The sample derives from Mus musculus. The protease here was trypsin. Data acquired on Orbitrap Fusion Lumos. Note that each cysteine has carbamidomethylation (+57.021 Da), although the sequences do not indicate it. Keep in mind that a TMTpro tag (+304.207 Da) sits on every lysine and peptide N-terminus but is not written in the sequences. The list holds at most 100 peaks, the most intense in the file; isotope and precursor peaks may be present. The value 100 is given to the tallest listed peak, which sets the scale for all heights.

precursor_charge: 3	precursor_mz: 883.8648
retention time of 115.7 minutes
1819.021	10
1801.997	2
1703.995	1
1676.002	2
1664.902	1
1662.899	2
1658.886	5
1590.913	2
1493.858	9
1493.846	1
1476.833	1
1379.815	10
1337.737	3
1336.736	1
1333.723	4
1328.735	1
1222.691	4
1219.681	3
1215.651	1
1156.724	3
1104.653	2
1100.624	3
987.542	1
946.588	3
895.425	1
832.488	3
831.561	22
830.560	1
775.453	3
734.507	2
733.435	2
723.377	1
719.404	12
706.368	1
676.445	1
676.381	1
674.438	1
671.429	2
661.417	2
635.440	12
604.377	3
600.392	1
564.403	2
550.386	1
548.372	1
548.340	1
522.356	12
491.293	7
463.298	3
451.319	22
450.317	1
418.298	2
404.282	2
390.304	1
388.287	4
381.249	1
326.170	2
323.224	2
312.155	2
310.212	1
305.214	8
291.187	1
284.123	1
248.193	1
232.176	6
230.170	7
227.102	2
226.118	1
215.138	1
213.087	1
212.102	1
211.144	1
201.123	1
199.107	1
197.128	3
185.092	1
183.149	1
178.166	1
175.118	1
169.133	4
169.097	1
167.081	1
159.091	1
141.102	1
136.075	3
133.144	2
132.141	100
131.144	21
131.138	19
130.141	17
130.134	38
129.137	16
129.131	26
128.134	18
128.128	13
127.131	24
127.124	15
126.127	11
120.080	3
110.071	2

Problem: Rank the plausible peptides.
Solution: WLDLKDNPLDPVLAK [almost certain, 99%]

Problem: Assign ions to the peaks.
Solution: reporter (126.127), reporter (127.124), reporter (127.131), reporter (128.128), reporter (128.134), reporter (129.131), reporter (129.137), reporter (130.134), reporter (130.141), reporter (131.138), reporter (131.144), reporter (132.141), reporter (133.144), W immonium (159.091), int(PV-CO) (169.133), int(PL-CO) (183.149), int(DP-CO) (185.092), int(PV) (197.128), int(PL) (211.144), int(NP) (212.102), int(DP) (213.087), whole tag (305.214), int(PVL) (310.212), int(DPV) (312.155), int(PLD) (326.170), int(PVLA) (381.249), y1 (451.319), a1 (463.298), b1 (491.293), y2 (522.356), b2 (604.377), y3 (635.440), int(DLK) (661.417), b3 (719.404), y4 (734.507), y5 (831.561), b4 (832.488), y6 (946.588), y8 (1156.724), b6 (1379.815), b7-NH3 (1476.833), b7 (1493.858), b8 (1590.913), a9 (1676.002), b9 (1703.995), b10-NH3 (1801.997), b10 (1819.021)